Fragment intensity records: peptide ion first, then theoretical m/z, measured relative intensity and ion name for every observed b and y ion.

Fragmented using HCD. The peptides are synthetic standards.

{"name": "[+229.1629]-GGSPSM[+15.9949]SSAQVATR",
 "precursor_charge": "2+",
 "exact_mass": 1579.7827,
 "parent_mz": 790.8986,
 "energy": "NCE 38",
 "peaks": [[175.1190, 75, "y1+"], [287.1917, 25, "b1+"], [344.2131, 38, "b2+"], [347.2037, 12, "y3+"], [431.2452, 100, "b3+"], [615.3300, 25, "b5+"], [645.3679, 25, "y6+"], [732.3999, 38, "y7+"], [819.4319, 25, "y8+"]]}

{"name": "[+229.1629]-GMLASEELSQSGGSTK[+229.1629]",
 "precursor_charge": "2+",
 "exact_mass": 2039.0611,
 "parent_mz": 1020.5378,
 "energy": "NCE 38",
 "peaks": [[287.1917, 42, "b1+"], [376.2757, 62, "y1+"], [418.2321, 100, "b2+"], [477.3234, 33, "y2+"], [531.3162, 82, "b3+"], [564.3555, 21, "y3+"], [602.3533, 76, "b4+"], [621.3769, 25, "y4+"], [678.3984, 48, "y5+"], [689.3854, 35, "b5+"], [765.4304, 59, "y6+"], [818.4280, 45, "b6+"], [893.4890, 23, "y7+"], [947.4705, 68, "b7+"], [980.5210, 44, "y8+"], [1060.5546, 31, "b8+"], [1093.6051, 18, "y9+"], [1147.5867, 14, "b9+"], [1222.6477, 11, "y10+"], [1275.6453, 9, "b10+"], [1351.6903, 7, "y11+"], [1362.6772, 4, "b11+"], [1438.7223, 13, "y12+"], [1476.7202, 2, "b13+"], [1509.7594, 9, "y13+"]]}

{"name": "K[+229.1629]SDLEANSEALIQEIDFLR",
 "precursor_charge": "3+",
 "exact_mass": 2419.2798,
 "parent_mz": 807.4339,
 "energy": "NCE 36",
 "peaks": [[175.1190, 58, "y1+"], [288.2030, 18, "y2+"], [401.7290, 13, "b5++"], [435.2714, 66, "y3+"], [437.2476, 22, "b6++"], [494.2691, 8, "b7++"], [537.7851, 36, "b8++"], [550.2984, 32, "y4+"], [560.3242, 83, "b3+"], [602.3064, 15, "b9++"], [663.3824, 46, "y5+"], [673.4082, 52, "b4+"], [792.4250, 48, "y6+"], [802.4508, 90, "b5+"], [873.4879, 57, "b6+"], [920.4836, 99, "y7+"], [987.5308, 42, "b7+"], [1033.5676, 100, "y8+"], [1146.6517, 55, "y9+"], [1203.6055, 9, "b9+"], [1217.6888, 44, "y10+"], [1274.6426, 14, "b10+"], [1346.7314, 16, "y11+"], [1433.7634, 13, "y12+"], [1547.8064, 11, "y13+"]]}

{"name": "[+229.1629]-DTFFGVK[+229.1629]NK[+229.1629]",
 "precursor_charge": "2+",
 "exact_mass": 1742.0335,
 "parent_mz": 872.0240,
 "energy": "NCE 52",
 "peaks": [[345.1971, 100, "b1+"], [376.2757, 14, "y1+"], [446.2448, 47, "b2+"], [490.3187, 11, "y2+"], [593.3132, 22, "b3+"], [740.3817, 11, "b4+"], [797.4031, 15, "b5+"], [847.5765, 2, "y3+"], [896.4716, 2, "b6+"]]}

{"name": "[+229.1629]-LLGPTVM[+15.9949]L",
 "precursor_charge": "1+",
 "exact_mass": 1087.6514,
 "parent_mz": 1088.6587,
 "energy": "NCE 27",
 "peaks": [[279.1373, 8, "y2+"], [343.2543, 38, "b1+"], [378.2057, 5, "y3+"], [456.3383, 100, "b2+"], [513.3598, 55, "b3+"], [576.3062, 26, "y5+"], [610.4125, 3, "b4+"], [633.3276, 25, "y6+"], [711.4603, 30, "b5+"], [746.4117, 30, "y7+"], [810.5287, 97, "b6+"], [957.5640, 28, "b7+"]]}

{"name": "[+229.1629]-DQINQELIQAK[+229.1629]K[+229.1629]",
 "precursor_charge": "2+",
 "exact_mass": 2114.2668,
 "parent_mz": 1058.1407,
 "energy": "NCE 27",
 "peaks": [[345.1971, 43, "b1+"], [376.2757, 35, "y1+"], [473.2557, 20, "b2+"], [586.3398, 29, "b3+"], [700.3827, 13, "b4+"], [733.5336, 23, "y2+"], [765.4744, 13, "y9++"], [804.5707, 30, "y3+"], [828.4413, 20, "b5+"], [870.5065, 34, "b11++"], [886.0457, 100, "y11++"], [932.6293, 55, "y4+"], [957.4839, 34, "b6+"], [1045.7134, 25, "y5+"], [1070.5680, 24, "b7+"], [1158.7975, 29, "y6+"], [1183.6520, 41, "b8+"], [1311.7106, 21, "b9+"]]}

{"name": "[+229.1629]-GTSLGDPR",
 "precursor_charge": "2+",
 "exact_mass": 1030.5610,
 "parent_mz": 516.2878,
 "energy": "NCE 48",
 "peaks": [[175.1190, 82, "y1+"], [272.1717, 100, "y2+"], [287.1917, 7, "b1+"], [388.2393, 7, "b2+"], [475.2714, 10, "b3+"], [588.3555, 4, "b4+"], [645.3769, 4, "b5+"], [760.4039, 6, "b6+"]]}

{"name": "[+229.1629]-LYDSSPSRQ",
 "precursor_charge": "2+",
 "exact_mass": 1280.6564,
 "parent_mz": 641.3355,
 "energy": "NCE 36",
 "peaks": [[147.0764, 27, "y1+"], [343.2543, 41, "b1+"], [487.2623, 13, "y4+"], [506.3176, 10, "b2+"], [568.3009, 33, "b8++"], [621.3445, 86, "b3+"], [661.3264, 100, "y6+"], [708.3766, 23, "b4+"], [776.3533, 16, "y7+"], [795.4086, 59, "b5+"], [939.4166, 44, "y8+"], [979.4934, 15, "b7+"]]}